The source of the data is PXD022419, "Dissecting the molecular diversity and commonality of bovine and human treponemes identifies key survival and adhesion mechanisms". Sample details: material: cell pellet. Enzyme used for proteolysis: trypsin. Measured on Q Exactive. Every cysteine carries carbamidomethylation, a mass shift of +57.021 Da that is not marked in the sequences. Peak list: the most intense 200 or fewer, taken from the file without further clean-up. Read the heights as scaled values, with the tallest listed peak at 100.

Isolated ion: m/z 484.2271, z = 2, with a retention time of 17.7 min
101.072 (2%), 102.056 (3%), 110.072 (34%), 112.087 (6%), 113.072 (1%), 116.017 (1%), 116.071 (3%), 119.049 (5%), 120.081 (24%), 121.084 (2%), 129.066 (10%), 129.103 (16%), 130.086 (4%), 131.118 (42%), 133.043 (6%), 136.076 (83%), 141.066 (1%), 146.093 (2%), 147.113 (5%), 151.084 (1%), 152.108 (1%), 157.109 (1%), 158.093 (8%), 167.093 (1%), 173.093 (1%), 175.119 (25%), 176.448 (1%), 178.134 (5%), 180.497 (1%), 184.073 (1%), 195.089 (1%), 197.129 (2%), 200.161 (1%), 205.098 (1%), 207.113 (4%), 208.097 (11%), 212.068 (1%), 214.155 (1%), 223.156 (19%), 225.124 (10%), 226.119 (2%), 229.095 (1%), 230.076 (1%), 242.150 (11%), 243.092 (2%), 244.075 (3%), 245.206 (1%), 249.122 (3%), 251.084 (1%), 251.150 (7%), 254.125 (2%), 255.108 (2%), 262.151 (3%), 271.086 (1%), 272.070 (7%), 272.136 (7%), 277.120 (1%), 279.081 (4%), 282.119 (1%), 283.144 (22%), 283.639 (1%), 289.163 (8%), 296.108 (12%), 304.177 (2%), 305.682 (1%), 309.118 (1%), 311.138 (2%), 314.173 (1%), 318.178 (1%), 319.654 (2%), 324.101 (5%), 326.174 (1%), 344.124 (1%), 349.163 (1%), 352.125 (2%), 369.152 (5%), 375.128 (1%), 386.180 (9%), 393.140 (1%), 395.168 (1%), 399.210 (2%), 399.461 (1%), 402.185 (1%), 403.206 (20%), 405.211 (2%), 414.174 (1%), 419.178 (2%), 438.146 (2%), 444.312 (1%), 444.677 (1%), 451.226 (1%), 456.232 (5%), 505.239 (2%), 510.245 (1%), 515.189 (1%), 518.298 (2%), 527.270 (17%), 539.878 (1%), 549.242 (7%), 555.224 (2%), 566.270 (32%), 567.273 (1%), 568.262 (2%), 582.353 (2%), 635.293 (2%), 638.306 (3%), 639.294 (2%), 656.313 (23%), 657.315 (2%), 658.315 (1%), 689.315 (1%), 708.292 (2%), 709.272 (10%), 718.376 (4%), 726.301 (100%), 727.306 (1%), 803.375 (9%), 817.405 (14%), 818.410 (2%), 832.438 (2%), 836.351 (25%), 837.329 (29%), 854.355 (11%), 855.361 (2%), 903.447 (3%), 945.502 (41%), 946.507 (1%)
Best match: LQCYNNR
Reliability: 99%
Modifications: only the fixed ones | Mass error: +5.7 ppm | Matched intensity: 47% | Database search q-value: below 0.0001 | Measured neutral mass: 966.440 Da | Residues the ladder does not order: none
Labelled peaks:
- immonium Q, 101.072
- immonium R-17, 112.087
- immonium C(cam), 133.043
- immonium Y, 136.076
- y1-18, 157.109
- y1-17, 158.093
- y1, 175.119
- a2, 214.155
- b2-17, 225.124
- int(NN), 229.095
- b2, 242.150
- y2-17, 272.136
- y4^2, 283.639
- y2, 289.163
- int(CY-28), 296.108
- int(CY), 324.101
- y3-17, 386.180
- b3, 402.185
- y3, 403.206
- int(CYN), 438.146
- y4-17, 549.242
- y4, 566.270
- y4 13C, 567.273
- y5-17, 709.272
- y5, 726.301
- y5 13C, 727.306
- y6-17, 837.329
- y6, 854.355
- y6 13C, 855.361